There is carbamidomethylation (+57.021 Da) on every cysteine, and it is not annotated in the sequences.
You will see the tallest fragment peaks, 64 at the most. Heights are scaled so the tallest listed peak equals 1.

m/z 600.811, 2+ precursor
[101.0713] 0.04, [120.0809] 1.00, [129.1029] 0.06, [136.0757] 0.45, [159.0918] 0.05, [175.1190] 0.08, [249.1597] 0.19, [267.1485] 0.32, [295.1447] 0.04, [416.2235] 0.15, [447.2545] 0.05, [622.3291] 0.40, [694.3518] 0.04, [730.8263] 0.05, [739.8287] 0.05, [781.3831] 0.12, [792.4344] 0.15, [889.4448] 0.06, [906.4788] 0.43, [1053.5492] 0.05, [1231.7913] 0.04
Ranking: {"FFNGIGNYLR": "high"}
Molecular formula: C57H81N15O14 | Matched intensity: 78% | Cleavages seen: 5 of 9 | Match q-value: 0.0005 | Protein: Endonuclease 8-like 1 (Neil1, Q8K4Q6) | Location: 170-179 | Species: Mus musculus | Residues whose order the peaks leave open: G4-I5, G6-L9
Annotated peaks:
- immonium F, 120.0809
- immonium Y, 136.0757
- y8, 906.4788
- y5, 622.3291
- a2, 267.1485
- y7, 792.4344
- y1, 175.1190
- y8-17, 889.4448
- y9, 1053.5492
- b2, 295.1447

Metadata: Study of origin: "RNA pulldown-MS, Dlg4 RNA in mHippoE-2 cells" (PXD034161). Derived from Mus musculus. Recorded for this sample: strain: mHippoE-2; material: hippocampal cell line lysate; extract: RNA pulldown, streptavidin-agarose, biotin elution. Proteolysis: trypsin. MS/MS acquired on Q Exactive HF.